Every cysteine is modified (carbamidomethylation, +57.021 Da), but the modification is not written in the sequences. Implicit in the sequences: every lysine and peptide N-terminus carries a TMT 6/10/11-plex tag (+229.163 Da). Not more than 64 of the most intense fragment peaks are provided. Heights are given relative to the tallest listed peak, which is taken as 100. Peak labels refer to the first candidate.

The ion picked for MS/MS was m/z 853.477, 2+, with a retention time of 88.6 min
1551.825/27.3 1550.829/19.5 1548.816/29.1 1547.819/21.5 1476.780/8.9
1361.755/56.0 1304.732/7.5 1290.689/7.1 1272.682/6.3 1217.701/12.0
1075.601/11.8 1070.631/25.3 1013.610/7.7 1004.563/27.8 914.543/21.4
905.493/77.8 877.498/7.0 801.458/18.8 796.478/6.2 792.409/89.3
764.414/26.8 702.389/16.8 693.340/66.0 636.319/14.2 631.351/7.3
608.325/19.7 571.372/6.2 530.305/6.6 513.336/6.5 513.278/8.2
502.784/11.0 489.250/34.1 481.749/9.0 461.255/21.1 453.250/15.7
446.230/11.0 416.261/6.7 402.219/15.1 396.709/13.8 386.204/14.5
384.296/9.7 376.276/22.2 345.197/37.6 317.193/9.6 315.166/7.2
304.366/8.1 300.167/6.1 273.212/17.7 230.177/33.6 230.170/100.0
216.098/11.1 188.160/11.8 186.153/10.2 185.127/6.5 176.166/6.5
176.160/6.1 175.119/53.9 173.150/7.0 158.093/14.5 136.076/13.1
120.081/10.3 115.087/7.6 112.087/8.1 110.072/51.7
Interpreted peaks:
m/z 112.087: immonium R-NH3
m/z 120.081: immonium F
m/z 158.093: y(1)-NH3
m/z 175.119: y(1)
m/z 216.098: internal-TN
m/z 230.170: intact tag
m/z 300.167: y(3)-NH3
m/z 315.166: internal-TNV
m/z 317.193: y(3)
m/z 345.197: b(1)
m/z 386.204: internal-VATN
m/z 402.219: b(2)
m/z 416.261: y(4)
m/z 461.255: a(3)
m/z 489.250: b(3)
m/z 513.278: y(5)-NH3
m/z 530.305: y(5)
m/z 608.325: a(4)
m/z 631.351: y(6)
m/z 636.319: b(4)
m/z 693.340: b(5)
m/z 702.389: y(7)
m/z 764.414: a(6)
m/z 792.409: b(6)
m/z 801.458: y(8)
m/z 877.498: a(7)
m/z 905.493: b(7)
m/z 914.543: y(9)
m/z 1004.563: b(8)
m/z 1013.610: y(10)
m/z 1070.631: y(11)
m/z 1075.601: b(9)
m/z 1217.701: y(12)
m/z 1272.682: b(11)-H2O
m/z 1290.689: b(11)
m/z 1304.732: y(13)
m/z 1361.755: y(14)
Possible peptides:
1) N(deam)GSFGVLVATNVAAR [99%]
Molecular formula: C72[13C]4H125N20[15N]O23; Intensity explained: 69%; Bonds covered: 13 of 14; Protein: Nucleolar RNA helicase 2 (DDX21, Q9NR30); Position in protein: 485-499; Taxon: Homo sapiens

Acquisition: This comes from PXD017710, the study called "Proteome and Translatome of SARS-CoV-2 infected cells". The sample originates from Homo sapiens. Sample conditions: run type: fraction series; material: cells; fraction: 7. Protease for the digest: trypsin. Which instrument and fragmentation? Q Exactive HF and HCD.